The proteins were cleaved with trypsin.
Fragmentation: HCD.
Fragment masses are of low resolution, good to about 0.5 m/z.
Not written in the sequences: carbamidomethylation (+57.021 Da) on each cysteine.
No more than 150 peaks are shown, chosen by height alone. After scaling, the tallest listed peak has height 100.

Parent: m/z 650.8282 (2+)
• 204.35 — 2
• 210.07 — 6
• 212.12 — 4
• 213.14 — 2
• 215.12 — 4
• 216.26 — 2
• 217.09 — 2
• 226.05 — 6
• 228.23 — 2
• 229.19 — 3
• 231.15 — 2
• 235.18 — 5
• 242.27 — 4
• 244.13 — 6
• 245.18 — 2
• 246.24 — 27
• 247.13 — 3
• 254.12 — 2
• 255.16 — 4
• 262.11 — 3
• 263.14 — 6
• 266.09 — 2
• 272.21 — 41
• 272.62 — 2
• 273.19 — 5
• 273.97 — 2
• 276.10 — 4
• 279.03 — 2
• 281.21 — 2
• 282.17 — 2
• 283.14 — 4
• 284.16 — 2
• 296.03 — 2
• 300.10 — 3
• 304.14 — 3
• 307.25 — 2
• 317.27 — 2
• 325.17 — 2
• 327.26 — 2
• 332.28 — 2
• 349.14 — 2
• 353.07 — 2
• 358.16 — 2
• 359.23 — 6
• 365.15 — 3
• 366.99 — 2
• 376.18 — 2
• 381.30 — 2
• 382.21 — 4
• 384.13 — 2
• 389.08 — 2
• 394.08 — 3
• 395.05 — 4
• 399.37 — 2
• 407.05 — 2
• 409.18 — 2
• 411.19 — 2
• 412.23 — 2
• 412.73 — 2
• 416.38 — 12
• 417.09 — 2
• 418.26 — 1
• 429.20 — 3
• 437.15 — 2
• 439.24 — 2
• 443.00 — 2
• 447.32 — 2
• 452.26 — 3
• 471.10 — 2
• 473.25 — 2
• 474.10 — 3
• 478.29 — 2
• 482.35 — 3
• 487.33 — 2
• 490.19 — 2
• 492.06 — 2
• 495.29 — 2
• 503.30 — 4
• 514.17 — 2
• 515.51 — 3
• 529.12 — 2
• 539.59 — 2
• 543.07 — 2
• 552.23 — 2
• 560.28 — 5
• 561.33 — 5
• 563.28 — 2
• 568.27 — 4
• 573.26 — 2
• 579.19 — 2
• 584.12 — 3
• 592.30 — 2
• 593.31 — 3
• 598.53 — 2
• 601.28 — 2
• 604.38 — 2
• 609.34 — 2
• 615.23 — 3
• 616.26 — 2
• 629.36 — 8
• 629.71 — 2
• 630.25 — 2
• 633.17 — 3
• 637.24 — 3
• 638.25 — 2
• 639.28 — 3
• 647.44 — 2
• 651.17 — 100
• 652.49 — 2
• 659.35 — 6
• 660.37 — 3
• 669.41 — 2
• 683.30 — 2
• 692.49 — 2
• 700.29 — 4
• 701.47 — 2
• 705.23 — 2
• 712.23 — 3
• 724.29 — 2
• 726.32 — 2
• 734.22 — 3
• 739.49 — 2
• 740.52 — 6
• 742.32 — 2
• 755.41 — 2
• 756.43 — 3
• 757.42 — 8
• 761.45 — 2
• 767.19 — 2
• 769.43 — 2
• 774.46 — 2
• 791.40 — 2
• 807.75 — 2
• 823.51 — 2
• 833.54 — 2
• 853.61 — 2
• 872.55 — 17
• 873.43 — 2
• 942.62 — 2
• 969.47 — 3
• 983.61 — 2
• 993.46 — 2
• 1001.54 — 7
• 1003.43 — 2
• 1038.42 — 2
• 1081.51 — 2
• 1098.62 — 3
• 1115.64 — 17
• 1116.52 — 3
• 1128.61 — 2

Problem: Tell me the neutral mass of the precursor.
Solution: 1299.642 Da, from (m/z − 1.00728) × 2.

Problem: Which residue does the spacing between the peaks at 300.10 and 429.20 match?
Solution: It works out to 129.10, which fits glutamate (E) (residue mass 129.04).

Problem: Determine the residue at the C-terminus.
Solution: Valine, symbol V.

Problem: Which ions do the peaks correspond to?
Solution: 246.24 y2 +KV | 359.23 y3 +I | 416.38 y4 +G | 629.36 y6 +NV | 757.42 y7 +Q | 872.55 y8 +D | 1001.54 y9 +E | 1115.64 y10 +N | 300.10 b3 +GQN | 429.20 b4 +E | 228.23 y2-H2O | 229.19 y2-NH3 | 740.52 y7-NH3 | 1098.62 y10-NH3 | 282.17 b3-H2O | 283.14 b3-NH3 | 411.19 b4-H2O | 272.21 a3 | 873.43 y8+i | 1116.52 y10+i

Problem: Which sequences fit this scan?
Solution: GQNEDQNVGIKV, 99%

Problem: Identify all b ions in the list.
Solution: b3 and b4.